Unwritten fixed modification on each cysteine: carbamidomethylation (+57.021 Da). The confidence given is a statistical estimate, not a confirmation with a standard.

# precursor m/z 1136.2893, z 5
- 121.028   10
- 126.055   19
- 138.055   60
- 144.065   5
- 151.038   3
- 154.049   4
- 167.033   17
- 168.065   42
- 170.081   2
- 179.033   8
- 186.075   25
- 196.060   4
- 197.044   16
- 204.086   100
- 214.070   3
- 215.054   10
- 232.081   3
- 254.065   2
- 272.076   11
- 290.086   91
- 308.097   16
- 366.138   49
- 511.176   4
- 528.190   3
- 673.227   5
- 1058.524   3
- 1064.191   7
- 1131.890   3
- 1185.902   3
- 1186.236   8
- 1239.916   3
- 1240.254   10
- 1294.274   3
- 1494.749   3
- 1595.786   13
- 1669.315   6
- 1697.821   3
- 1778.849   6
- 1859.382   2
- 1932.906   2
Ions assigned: -
Putative IDs: no confident match
Observed mass: 5676.410 Da

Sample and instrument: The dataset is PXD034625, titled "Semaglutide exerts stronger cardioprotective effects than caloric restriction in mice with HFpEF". Source organism: Mus musculus. Sample details: material: blood plasma. Enzyme used for proteolysis: trypsin. Acquired with HCD fragmentation.